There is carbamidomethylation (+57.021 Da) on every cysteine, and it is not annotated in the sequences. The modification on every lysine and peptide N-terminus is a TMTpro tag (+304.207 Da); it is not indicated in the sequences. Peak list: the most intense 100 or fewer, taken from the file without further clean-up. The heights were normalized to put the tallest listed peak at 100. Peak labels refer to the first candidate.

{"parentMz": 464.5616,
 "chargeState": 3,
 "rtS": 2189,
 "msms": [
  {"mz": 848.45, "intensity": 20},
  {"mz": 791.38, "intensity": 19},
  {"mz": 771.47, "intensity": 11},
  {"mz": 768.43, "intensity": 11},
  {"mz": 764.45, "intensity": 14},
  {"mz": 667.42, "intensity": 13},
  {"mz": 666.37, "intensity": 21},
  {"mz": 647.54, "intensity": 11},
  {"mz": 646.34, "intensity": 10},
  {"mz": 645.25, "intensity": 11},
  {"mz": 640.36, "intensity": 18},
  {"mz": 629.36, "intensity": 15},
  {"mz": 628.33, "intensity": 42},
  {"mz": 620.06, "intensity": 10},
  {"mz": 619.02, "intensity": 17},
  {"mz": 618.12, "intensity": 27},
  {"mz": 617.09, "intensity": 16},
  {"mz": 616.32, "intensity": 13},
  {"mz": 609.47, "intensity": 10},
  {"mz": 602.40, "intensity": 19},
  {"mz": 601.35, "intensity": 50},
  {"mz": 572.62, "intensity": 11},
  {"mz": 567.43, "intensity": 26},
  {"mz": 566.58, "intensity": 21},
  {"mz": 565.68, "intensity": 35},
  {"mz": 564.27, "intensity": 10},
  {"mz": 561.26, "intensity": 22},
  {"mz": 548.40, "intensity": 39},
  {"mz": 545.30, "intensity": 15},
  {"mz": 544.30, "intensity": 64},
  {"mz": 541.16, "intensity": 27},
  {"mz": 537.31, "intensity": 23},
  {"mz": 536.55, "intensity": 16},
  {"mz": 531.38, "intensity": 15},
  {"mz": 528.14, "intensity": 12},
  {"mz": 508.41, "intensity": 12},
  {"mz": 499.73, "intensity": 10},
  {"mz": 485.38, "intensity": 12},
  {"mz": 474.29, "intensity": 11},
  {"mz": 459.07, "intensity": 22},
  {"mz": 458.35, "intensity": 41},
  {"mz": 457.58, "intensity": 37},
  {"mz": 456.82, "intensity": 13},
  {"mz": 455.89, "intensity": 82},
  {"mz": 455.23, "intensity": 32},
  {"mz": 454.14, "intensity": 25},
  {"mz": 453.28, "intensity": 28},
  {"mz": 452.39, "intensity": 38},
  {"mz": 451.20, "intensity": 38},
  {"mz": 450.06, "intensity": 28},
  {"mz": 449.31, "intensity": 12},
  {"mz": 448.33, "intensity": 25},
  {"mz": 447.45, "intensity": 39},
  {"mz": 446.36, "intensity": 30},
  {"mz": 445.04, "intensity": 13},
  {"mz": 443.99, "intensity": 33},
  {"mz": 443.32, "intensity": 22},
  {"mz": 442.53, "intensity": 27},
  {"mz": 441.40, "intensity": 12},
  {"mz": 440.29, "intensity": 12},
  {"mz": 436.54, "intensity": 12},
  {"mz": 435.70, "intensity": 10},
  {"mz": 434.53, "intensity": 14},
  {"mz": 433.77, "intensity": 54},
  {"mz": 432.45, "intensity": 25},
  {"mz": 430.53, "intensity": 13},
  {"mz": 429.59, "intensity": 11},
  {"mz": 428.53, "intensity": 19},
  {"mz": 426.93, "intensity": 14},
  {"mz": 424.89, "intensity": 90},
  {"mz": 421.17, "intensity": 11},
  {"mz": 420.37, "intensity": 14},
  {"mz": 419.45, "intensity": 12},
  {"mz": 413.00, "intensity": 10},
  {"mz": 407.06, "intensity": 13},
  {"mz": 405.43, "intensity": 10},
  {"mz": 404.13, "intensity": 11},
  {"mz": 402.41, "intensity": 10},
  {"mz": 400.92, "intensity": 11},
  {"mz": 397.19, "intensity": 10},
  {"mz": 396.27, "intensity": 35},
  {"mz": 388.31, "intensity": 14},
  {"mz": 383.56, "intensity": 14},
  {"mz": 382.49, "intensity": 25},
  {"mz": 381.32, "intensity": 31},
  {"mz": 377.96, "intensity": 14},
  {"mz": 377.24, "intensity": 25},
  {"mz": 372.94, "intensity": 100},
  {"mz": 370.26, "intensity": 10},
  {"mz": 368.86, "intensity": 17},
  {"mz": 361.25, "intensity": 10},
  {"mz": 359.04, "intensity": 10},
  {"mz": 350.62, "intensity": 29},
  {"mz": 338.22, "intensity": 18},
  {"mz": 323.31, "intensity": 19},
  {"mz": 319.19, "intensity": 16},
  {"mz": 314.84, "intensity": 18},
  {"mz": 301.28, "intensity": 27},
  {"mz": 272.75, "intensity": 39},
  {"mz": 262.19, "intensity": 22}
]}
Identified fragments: 262.19 y2, 319.19 y3, 447.45 y4, 544.30 y5, 272.75 y5++, 601.35 y6, 764.45 y7, 628.33 b2, 791.38 b3, 848.45 b4, 424.89 b4++, 537.31 b6++, 565.68 b7++, 609.47 b8++, 301.28 y6++ or y3-H2O, 545.30 y5 13C, 602.40 y6 13C, 629.36 b2 13C
First choice: YCYGPQGSR, probability 99%
Mods: only the fixed ones; Formula: C54[13C]7H91N15[15N]2O18S; Theoretical neutral mass: 1390.6624 Da; Precursor error: +0.4 ppm; Share of listed intensity explained: 25%; Cleavages seen: 7 of 8; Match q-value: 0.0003; Source protein: Peptidyl-prolyl cis-trans isomerase FKBP8 (Fkbp8, Q3B7U9); Protein positions: 167-175; Order taken from the database: Y1-C2

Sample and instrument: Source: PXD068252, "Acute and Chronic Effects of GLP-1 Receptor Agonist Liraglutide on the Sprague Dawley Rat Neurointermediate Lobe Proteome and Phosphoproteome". The specimen is from Rattus norvegicus. The digest was prepared with trypsin. Precursors were fragmented using CID; instrument: Orbitrap Fusion Lumos. Fragment masses are of low resolution, good to about 0.5 m/z.